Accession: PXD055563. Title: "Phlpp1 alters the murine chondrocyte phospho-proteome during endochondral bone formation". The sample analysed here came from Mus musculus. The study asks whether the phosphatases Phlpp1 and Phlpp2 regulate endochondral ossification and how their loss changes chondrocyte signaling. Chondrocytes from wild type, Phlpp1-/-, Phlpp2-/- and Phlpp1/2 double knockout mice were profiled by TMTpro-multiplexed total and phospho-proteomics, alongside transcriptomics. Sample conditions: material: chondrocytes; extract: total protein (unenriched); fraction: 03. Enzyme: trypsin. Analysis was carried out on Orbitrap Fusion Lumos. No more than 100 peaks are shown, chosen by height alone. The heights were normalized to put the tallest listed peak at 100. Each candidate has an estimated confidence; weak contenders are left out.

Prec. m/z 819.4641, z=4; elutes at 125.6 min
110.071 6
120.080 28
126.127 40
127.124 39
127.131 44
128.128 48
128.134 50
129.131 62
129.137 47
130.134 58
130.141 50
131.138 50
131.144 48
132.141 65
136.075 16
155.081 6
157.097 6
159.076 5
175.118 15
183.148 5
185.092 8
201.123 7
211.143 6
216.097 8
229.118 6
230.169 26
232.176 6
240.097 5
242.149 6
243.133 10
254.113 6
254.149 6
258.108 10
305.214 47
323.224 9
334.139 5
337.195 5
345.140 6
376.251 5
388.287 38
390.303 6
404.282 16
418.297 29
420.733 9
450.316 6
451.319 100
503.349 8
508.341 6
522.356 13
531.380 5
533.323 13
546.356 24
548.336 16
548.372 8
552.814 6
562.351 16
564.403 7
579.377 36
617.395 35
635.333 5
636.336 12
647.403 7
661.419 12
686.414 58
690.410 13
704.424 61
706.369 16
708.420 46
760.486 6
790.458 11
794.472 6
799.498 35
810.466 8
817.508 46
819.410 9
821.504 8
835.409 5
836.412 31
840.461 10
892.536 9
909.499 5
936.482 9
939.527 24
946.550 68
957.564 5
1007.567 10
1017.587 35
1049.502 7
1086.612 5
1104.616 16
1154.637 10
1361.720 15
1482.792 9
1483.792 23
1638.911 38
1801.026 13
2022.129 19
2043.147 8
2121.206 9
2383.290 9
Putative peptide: [TMTpro]-LQASIEASQELDK[TMTpro]VFDAIEQK[TMTpro]
Conf.: 99%
Runners-up: n/a
Molecular formula: C127[13C]21H243N29[15N]6O46; Calculated monoisotopic mass: 3273.8278 Da; Precursor error: -0.2 ppm; Matched intensity: 76%; Backbone bonds with an ion: 19 of 20; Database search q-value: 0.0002; Species: Mus musculus; Order taken from the database: D12-K13
Fragment assignments: 451.319: y1, 579.377: y2, 708.420: y3, 821.504: y4, 892.536: y5, 1007.567: y6, 1154.637: y7, 1801.026: y10, 957.564: y11^2, 2043.147: y12, 418.297: b1, 546.356: b2, 617.395: b3, 704.424: b4, 817.508: b5, 946.550: b6, 1017.587: b7, 1104.616: b8, 1361.720: b10, 2022.129: b13, 2121.206: b14, 2383.290: b16, 562.351: y2-17, 690.410: y3-18, 686.414: b4-18, 799.498: b5-18, 1086.612: b8-18, 390.303: a1, 159.076: internal AS, 201.123: internal SI, 216.097: internal SQ, 229.118: internal LD, 240.097: internal QE-18, 243.133: internal IE, 258.108: internal QE, 334.139: internal FDA, 345.140: internal SQE, 548.336: internal DK[TMTpro], 647.403: internal DK[TMTpro]V, 661.419: internal LDK[TMTpro], 760.486: internal LDK[TMTpro]V, 790.458: internal ELDK[TMTpro], 794.472: internal DK[TMTpro]VF, 120.080: F immonium, 305.214: cleaved tag, 126.127: reporter ion, 127.124: reporter ion, 127.131: reporter ion, 128.128: reporter ion, 128.134: reporter ion, 129.131: reporter ion, 129.137: reporter ion, 130.134: reporter ion, 130.141: reporter ion, 131.138: reporter ion, 131.144: reporter ion, 132.141: reporter ion